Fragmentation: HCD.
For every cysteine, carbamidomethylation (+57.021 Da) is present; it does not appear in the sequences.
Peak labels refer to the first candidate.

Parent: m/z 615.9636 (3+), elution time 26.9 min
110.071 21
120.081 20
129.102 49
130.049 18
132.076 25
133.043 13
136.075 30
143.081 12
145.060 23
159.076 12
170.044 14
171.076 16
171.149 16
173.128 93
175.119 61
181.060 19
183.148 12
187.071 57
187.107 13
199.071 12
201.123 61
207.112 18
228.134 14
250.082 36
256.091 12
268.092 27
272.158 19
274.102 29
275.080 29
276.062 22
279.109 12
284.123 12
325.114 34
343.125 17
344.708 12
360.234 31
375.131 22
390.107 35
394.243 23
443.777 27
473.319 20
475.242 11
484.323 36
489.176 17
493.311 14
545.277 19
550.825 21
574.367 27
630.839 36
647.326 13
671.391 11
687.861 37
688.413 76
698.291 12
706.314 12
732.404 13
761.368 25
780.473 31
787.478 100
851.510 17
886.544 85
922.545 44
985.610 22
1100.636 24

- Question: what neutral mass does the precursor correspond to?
  It comes to 1844.869 Da, via (m/z − 1.00728) × 3.

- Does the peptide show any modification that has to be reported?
  Yes (cyclisation to pyroglutamate on the N-terminus).

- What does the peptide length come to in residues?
  It contains 17 residues.

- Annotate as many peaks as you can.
  m/z 787.48: y7
m/z 886.54: y8
m/z 688.41: y6
m/z 175.12: y1
m/z 187.07: internal GE
m/z 687.86: y12^2
m/z 630.84: y11^2
m/z 390.11: internal NCD
m/z 325.11: b4-H2O
m/z 360.23: y3
m/z 275.08: internal NC
m/z 274.10: internal SGE
m/z 443.78: y8^2
m/z 574.37: y5
m/z 268.09: b3-H2O
m/z 1100.64: y10
m/z 145.06: internal SG
m/z 394.24: y7^2
m/z 276.06: internal CD
m/z 375.13: internal CDV
m/z 985.61: y9
m/z 550.83: y10^2
m/z 473.32: y4
m/z 272.16: internal TLG
m/z 181.06: b2-H2O
m/z 489.18: internal NCDV
m/z 343.13: b4
m/z 171.08: a2
m/z 493.31: y9^2
m/z 133.04: Imm-C(cam)
m/z 159.08: internal GE-CO
m/z 344.71: y6^2
m/z 256.09: internal SGE-H2O
m/z 199.07: b2

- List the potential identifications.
  1. [Gln->pyro-Glu]-QSSGENCDVVVNTLGKR, 99%

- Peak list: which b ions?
  b2 and b4.

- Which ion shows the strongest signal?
  The peak at m/z 787.478 is y7: the last 7 residues (VNTLGKR), charge 1+.

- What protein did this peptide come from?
  Polymeric immunoglobulin receptor (PIGR, P01833), residues 273 to 289.

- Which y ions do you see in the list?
  y1, y3, y4, y5, y6, y7, y8, y9, y10, y11 and y12.